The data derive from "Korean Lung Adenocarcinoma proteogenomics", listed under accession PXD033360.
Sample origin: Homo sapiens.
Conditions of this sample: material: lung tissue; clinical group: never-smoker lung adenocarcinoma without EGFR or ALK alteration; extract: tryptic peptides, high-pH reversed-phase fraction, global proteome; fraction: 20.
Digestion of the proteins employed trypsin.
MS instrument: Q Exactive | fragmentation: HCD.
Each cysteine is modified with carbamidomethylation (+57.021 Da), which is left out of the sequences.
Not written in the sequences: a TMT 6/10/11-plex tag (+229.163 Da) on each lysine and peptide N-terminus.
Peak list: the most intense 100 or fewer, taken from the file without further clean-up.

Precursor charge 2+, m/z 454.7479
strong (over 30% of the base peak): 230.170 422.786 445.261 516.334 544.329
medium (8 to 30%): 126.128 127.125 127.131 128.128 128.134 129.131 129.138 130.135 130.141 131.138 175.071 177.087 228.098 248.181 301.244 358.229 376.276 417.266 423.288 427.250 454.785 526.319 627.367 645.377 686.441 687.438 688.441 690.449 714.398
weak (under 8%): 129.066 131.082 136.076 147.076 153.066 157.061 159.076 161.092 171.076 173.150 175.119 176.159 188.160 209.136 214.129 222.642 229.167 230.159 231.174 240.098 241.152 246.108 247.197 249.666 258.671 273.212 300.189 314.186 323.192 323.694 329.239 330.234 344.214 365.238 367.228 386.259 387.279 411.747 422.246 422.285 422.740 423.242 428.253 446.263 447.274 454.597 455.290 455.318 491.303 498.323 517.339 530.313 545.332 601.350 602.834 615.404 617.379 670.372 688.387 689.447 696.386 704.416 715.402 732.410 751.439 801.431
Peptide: QSVTSSA (90%)
Molecular formula: C34[13C]4H66N9[15N]O15
Theoretical neutral mass: 907.4814 Da
Cleavages seen: 5 of 6
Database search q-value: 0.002
Protein's organism: Homo sapiens
Peak identities: 445.261 = b2+, 230.170 = cleaved tag, 544.329 = b3+, 516.334 = a3+, 358.229 = b1+, 131.138 = reporter ion, 129.138 = reporter ion, 127.131 = reporter ion, 130.141 = reporter ion, 128.134 = reporter ion, 177.087 = y2+, 129.131 = reporter ion, 128.128 = reporter ion, 130.135 = reporter ion, 126.128 = reporter ion, 645.377 = b4+, 714.398 = b5-H2O+, 427.250 = b2-H2O+, 627.367 = b4-H2O+, 417.266 = a2+, 127.125 = reporter ion, 175.071 = SS internal, 526.319 = b3-H2O+, 330.234 = a1+, 159.076 = y2-H2O+, 147.076 = SS-CO internal, 446.263 = b2+ M+1, 704.416 = a5+, 545.332 = b3+ M+1, 732.410 = b5+, 617.379 = a4+, 715.402 = b5-H2O+ M+1, 157.061 = SS-H2O internal, 517.339 = a3+ M+1, 801.431 = b6-H2O+, 428.253 = b2-H2O+ M+1, 231.174 = cleaved tag M+1, 246.108 = y3-H2O+